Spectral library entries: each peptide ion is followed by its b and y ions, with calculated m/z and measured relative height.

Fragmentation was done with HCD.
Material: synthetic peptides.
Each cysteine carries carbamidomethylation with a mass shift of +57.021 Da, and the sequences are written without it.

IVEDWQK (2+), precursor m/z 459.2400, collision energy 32
147.113(13) [y1]
213.160(26) [b2]
275.171(20) [y2]
402.698(1) [y6^2]
461.251(30) [y3]
576.278(26) [y4]
705.320(100) [y5]
804.389(61) [y6]

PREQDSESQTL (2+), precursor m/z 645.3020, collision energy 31
132.102(16) [y1]
233.150(67) [y2]
254.161(10) [b2]
383.204(7) [b3]
421.686(27) [b7^2]
465.202(29) [b8^2]
511.262(14) [b4]
529.231(21) [b9^2]
579.755(17) [b10^2]
626.289(40) [b5]
713.321(25) [b6]
842.364(100) [b7]
929.396(57) [b8]
1057.454(77) [b9]

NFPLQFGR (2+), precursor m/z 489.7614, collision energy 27
232.140(2) [y2]
262.119(11) [b2]
359.206(58) [y6^2]
379.209(5) [y3]
432.740(5) [y7^2]
507.267(14) [y4]
620.352(10) [y5]
717.404(100) [y6]

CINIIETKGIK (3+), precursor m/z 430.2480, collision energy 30
147.113(67) [y1]
159.113(3) [y3^2]
260.197(58) [y2]
273.684(15) [y5^2]
274.122(29) [b2]
317.218(28) [y3]
338.205(3) [y6^2]
388.165(68) [b3]
394.747(15) [y7^2]
445.313(14) [y4]
451.289(12) [y8^2]
501.249(42) [b4]
508.311(27) [y9^2]
546.361(38) [y5]
571.816(13) [b10^2]
675.404(100) [y6]
788.488(97) [y7]
901.572(3) [y8]

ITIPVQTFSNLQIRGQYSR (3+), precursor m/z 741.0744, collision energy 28
215.139(12) [b2]
617.836(1) [y10^2]
661.352(6) [y11^2]
734.886(7) [y12^2]
785.410(17) [y13^2]
849.440(29) [y14^2]
898.974(9) [y15^2]
947.500(100) [y16^2]
1004.042(7) [y17^2]
1054.566(4) [y18^2]

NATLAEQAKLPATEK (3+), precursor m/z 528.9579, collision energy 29
147.113(9) [y1]
186.087(26) [b2]
273.150(4) [y5^2]
276.155(6) [y2]
287.135(6) [b3]
377.203(5) [y3]
393.740(1) [y7^2]
448.240(2) [y4]
493.287(8) [y9^2]
545.293(35) [y5]
557.809(16) [y10^2]
593.327(75) [y11^2]
649.869(66) [y12^2]
658.377(17) [y6]
700.393(100) [y13^2]
735.912(15) [y14^2]
786.472(12) [y7]
857.509(11) [y8]
985.568(7) [y9]
1114.610(4) [y10]
1185.647(6) [y11]

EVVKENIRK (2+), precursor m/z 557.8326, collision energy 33
147.113(26) [y1]
229.118(48) [b2]
303.214(5) [y2]
328.187(4) [b3]
330.195(3) [y5^2]
394.243(34) [y6^2]
416.298(4) [y3]
443.777(57) [y7^2]
484.780(38) [b8^2]
493.311(16) [y8^2]
530.341(24) [y4]
585.324(3) [b5]
659.383(100) [y5]
787.478(77) [y6]
886.547(52) [y7]
968.552(3) [b8]

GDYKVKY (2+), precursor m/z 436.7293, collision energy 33
173.056(21) [b2]
182.081(100) [y1]
269.173(6) [y4^2]
310.176(60) [y2]
336.119(8) [b3]
350.705(56) [y5^2]
408.219(13) [y6^2]
409.245(33) [y3]
464.214(8) [b4]
537.340(63) [y4]
563.282(41) [b5]
691.377(7) [b6]
700.403(24) [y5]

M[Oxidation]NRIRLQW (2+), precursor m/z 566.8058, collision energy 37
205.097(100) [y1]
333.156(19) [y2]
344.190(40) [b5^2]
400.732(19) [b6^2]
418.187(13) [b3]
436.267(32) [y6^2]
464.761(30) [b7^2]
493.288(92) [y7^2]
531.271(15) [b4]
602.341(60) [y4]
715.425(91) [y5]